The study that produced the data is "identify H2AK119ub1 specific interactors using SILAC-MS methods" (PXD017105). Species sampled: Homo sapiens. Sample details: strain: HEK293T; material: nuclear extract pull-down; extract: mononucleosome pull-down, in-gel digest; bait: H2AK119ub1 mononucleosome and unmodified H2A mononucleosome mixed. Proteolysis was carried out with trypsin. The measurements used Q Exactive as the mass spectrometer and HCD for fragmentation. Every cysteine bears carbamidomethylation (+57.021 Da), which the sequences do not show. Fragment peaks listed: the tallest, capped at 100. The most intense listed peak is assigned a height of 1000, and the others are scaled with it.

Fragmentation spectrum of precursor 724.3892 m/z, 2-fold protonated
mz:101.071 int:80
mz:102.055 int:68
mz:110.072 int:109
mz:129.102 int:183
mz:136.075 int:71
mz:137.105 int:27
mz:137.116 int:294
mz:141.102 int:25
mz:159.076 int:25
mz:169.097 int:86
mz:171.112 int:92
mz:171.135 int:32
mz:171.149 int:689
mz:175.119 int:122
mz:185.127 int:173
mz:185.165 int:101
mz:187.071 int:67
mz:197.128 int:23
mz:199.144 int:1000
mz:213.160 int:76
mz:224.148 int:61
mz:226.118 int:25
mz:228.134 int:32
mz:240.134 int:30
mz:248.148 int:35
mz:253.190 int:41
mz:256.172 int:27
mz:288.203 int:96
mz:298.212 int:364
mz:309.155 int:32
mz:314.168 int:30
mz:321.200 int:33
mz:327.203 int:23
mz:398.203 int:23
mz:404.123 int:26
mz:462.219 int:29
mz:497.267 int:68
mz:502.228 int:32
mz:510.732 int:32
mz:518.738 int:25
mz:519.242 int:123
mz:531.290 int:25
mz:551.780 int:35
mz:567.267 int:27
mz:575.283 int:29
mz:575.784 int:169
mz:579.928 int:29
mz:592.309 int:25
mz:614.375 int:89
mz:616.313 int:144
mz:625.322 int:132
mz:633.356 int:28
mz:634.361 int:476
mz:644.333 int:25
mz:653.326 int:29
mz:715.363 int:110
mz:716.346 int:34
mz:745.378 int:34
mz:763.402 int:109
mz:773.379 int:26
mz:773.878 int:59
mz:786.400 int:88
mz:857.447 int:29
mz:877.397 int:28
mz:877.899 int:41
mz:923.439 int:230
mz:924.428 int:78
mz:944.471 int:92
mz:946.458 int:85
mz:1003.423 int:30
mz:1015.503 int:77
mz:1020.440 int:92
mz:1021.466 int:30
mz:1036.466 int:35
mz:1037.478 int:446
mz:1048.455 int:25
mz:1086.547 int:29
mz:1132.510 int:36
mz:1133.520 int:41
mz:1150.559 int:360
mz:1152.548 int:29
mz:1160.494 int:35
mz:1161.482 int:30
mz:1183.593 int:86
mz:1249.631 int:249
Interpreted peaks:
102.055 → imm(E)
171.149 → a2
185.127 → y1
185.165 → int. VL-28
199.144 → b2
213.160 → int. VL
224.148 → int. SK[+8.0142]
228.134 → int. LN
298.212 → b3
314.168 → y2
321.200 → int. PSK[+8.0142]
327.203 → int. VLN
404.123 → int. NCE
462.219 → y7(2+)
510.732 → y8-17(2+)
519.242 → y8(2+)
567.267 → y9-17(2+)
575.784 → y9(2+)
616.313 → y10-18(2+)
625.322 → y10(2+)
634.361 → y5
763.402 → y6
923.439 → y7
1020.440 → y8-17
1037.478 → y8
1150.559 → y9
1249.631 → y10
Hits:
  VVVLNCEPSK[+8.0142]ER[+10.0083] (99%)
Mass error: +1.3 ppm
Bond coverage: 8 of 11
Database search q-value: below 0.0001
From protein: Protein RRP5 homolog (PDCD11, Q14690)
Stretches of unproven order: P8-K10